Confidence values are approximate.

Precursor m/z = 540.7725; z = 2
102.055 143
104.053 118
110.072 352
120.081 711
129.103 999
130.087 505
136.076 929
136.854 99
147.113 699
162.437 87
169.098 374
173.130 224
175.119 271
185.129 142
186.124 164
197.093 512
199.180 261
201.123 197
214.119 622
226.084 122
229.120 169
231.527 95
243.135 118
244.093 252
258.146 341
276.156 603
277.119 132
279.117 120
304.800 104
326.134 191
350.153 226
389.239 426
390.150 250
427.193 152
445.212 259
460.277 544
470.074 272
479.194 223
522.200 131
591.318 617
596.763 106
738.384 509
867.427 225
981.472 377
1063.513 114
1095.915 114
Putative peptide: VNEFMAIEK (confidence 0.99)
Modifications: none
Molecular formula: C48H77N11O15S
Theoretical neutral mass: 1079.5321 Da
Precursor error: -1.6 ppm
Explained intensity: 71%
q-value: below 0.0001
Taxon: Bacillus subtilis
Neutral mass: 1079.530 Da
Peak annotations:
102.055 → E immonium
104.053 → M immonium
120.081 → F immonium
129.103 → y(1)-H2O
130.087 → y(1)-NH3
147.113 → y(1)
185.129 → internal AI
186.124 → a(2)
197.093 → b(2)-NH3
214.119 → b(2)
226.084 → internal NE-H2O
243.135 → internal IE
244.093 → internal NE
258.146 → y(2)-H2O
276.156 → y(2)
277.119 → internal EF
279.117 → internal FM
326.134 → b(3)-NH3
350.153 → internal FMA
389.239 → y(3)
445.212 → internal MAIE
460.277 → y(4)
479.194 → internal EFMA
522.200 → internal NEFM
591.318 → y(5)
738.384 → y(6)
867.427 → y(7)
981.472 → y(8)

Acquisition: In terms of species, the sample is from Bacillus subtilis subsp. subtilis str. 168. Conditions of this sample: strain: 168. The protease used was trypsin. Mass spectrometer: Q Exactive.